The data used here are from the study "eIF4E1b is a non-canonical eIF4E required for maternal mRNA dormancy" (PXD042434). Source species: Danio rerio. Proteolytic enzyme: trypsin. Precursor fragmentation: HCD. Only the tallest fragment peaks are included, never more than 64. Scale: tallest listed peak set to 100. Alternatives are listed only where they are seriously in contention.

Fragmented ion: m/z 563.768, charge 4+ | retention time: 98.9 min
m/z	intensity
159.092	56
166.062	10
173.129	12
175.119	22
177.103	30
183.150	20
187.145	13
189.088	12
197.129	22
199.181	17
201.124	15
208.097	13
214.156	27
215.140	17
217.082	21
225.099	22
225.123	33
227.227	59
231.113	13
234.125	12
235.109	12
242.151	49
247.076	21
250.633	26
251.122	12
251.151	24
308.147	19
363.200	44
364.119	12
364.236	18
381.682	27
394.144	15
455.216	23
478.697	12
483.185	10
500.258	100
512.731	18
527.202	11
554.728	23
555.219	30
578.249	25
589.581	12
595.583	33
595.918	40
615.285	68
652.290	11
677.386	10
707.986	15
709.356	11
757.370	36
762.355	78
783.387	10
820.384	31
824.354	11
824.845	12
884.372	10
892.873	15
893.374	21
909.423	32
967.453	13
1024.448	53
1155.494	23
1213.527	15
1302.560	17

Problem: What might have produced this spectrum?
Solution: LQILHSEEFMDFFDHSTR [0.99]

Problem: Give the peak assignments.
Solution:
* 500.258 = y4
* 762.355 = y6
* 615.285 = y5
* 1024.448 = y8
* 242.151 = b2
* 363.200 = y3
* 595.918 = y14+++ iso1
* 595.583 = y14+++
* 225.123 = b2-NH3
* 909.423 = y7
* 381.682 = y6++
* 214.156 = a2
* 250.633 = y4++
* 578.249 = y9++
* 251.151 = internal LH
* 455.216 = y7++
* 1155.494 = y9
* 225.099 = internal HS
* 175.119 = y1
* 893.374 = y14++ iso1
* 217.082 = internal SE
* 247.076 = internal MD
* 308.147 = y5++
* 364.236 = internal ILH
* 512.731 = y8++
* 1302.560 = y10
* 394.144 = internal FMD
* 892.873 = y14++
* 189.088 = internal ST
* 483.185 = internal HSEE

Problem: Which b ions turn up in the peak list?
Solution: b2.

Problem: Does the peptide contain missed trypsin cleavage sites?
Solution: Zero missed sites.

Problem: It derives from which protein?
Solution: Dynein, cytoplasmic 1, intermediate chain 2a (dync1i2a, E7F6H7), residues 202 to 219.

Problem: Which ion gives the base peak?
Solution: m/z 500.258 = y4; the last 4 residues (HSTR), charge 1+.